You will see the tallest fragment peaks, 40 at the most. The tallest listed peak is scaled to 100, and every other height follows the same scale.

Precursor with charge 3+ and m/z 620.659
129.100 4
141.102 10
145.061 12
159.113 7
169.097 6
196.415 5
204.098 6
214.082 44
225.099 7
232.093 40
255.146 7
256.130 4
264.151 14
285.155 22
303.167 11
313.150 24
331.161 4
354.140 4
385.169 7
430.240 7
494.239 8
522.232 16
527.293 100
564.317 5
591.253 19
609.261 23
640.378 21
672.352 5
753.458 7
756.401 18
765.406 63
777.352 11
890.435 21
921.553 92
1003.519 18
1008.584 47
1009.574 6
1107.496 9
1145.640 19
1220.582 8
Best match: SGSVPASEHSPAILPGTPR - firm
Modified residues: none; Chemical formula: C80H130N24O27; Monoisotopic mass: 1858.9537 Da; Share of listed intensity explained: 84%; From protein: Uncharacterized protein (SMACR_00704, A0A8S8ZYA0); Position in protein: 279-297; Species: Sordaria macrospora; Precursor neutral mass: 1858.955 Da; Residues whose order the peaks leave open: S1-G2, P5-E8, P11-A12, G16-R19
Peak annotations: 430.240: y4+ | 527.293: y5+ | 264.151: y5++ | 640.378: y6+ | 753.458: y7+ | 921.553: y9+ | 1008.584: y10+ | 1145.640: y11+ | 765.406: y15++ | 145.061: b2+ | 232.093: b3+ | 331.161: b4+ | 1107.496: b12+ | 1220.582: b13+ | 255.146: y2-NH3+ | 564.317: y11-H2O++ | 672.352: y13-H2O++ | 756.401: y15-H2O++ | 214.082: b3-H2O+ | 313.150: b4-H2O+ | 204.098: a3+ | 303.167: a4+ | 141.102: PA-CO internal | 169.097: PA internal | 225.099: HS internal | 256.130: PAS internal | 354.140: SEH internal | 385.169: PASE internal | 522.232: PASEH internal | 609.261: PASEHS internal

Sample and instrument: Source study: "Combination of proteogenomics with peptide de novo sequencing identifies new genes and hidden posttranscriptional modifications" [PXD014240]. The sample comes from Sordaria macrospora. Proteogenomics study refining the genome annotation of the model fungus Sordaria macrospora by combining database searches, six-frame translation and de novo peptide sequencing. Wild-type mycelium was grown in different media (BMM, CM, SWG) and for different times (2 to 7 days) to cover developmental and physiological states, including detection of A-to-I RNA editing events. Sample conditions: strain: R19027 (wild type); genotype: wild type; genome: PRJNA391581; material: mycelium; time: 7 days; medium: BMM liquid medium; method: trypsin digestion, pH 8. Proteolytic enzyme: trypsin.